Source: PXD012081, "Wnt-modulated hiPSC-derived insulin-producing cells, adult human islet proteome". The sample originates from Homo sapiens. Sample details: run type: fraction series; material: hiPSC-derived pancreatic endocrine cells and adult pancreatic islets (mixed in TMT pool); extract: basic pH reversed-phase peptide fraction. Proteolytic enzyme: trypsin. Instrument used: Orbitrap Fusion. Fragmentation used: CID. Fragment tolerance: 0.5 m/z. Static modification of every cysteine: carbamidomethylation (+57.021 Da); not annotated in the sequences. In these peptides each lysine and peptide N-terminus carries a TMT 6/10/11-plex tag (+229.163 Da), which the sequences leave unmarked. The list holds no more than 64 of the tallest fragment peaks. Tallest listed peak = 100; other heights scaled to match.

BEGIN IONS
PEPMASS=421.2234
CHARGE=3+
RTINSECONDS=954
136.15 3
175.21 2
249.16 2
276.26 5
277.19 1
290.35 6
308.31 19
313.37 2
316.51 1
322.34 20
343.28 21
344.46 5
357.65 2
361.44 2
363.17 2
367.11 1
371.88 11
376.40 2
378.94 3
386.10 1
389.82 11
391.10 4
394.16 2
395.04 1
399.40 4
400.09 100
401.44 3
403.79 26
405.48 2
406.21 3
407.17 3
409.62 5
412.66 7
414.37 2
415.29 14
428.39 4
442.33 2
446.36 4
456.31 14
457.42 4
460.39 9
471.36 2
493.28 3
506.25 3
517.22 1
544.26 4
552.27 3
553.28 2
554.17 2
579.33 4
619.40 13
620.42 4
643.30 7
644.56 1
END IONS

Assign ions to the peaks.
y1 +R at 175.21; y3 +PA at 343.28; y4 +L at 456.31; y5 +Y at 619.40; y6 2+ +H at 378.94; b2 +M(ox)E at 506.25; b3 +H at 643.30; b3 2+ at 322.34; b4 2+ +Y at 403.79; b5 2+ +L at 460.39; prec-H2O 3+ at 415.29; immonium Y at 136.15; y4 M+1 at 457.42; y5 M+1 at 620.42

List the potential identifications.
1) M(ox)EHYLPAR (prob. 98%)

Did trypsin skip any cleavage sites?
No.